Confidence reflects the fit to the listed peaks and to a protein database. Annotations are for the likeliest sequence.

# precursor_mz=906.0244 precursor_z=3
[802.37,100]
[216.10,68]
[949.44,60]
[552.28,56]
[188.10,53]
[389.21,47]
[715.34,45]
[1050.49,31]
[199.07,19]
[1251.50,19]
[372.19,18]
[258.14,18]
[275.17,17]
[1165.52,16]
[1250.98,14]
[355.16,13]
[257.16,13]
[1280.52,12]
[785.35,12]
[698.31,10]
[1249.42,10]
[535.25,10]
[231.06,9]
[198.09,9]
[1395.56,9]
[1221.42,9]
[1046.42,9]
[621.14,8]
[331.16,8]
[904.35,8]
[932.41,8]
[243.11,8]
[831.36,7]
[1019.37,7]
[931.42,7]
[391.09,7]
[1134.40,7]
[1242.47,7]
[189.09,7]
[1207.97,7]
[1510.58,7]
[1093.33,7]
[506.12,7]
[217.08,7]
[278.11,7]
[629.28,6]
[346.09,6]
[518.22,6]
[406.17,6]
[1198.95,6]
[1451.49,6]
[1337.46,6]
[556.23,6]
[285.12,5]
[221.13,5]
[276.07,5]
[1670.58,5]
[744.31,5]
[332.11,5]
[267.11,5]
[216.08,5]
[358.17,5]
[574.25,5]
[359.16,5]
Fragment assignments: 188.10 = a2; 189.09 = int TS; 198.09 = b2-H2O; 199.07 = b2-NH3; 216.10 = b2; 217.08 = int DT; 231.06 = int DD; 243.11 = int NQ; 257.16 = y2-H2O; 258.14 = y2-NH3; 275.17 = y2; 276.07 = int DC[Carbamidomethyl]; 278.11 = int YN; 285.12 = b3-H2O; 332.11 = int DDT; 346.09 = int DDD; 358.17 = y5^2; 359.16 = int SN[Deamidated]GV; 372.19 = y3-NH3; 389.21 = y3; 391.09 = int DDC[Carbamidomethyl]; 406.17 = int YNQ; 506.12 = int DDC[Carbamidomethyl]D; 535.25 = y4-NH3; 552.28 = y4; 556.23 = b6-H2O; 574.25 = b6; 715.34 = y5; 785.35 = y6-NH3; 802.37 = y6; 931.42 = b9; 932.41 = y7-NH3; 949.44 = y7; 1046.42 = b10; 1050.49 = y8; 1165.52 = y9; 1198.95 = y20-NH3^2; 1242.47 = y21-NH3^2; 1250.98 = y21^2; 1251.50 = y21^2 iso1; 1280.52 = y10; 1395.56 = y11; 1510.58 = y12
Candidate: NTSN[Deamidated]GVKNDDC[Carbamidomethyl]DDDDTFSYYNQK [95%]
Molecular formula: C110H158N30O49S
Theoretical neutral mass: 2715.0515 Da
Matched intensity: 84%
Precursor neutral mass: 2715.051 Da

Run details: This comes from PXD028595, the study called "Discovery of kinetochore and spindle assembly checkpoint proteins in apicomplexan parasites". Sample origin: Plasmodium berghei anka. Sample details: strain: ANKA; extract: immunoprecipitation (on-bead digest). The mass spectrometer used for acquisition was Q Exactive HF.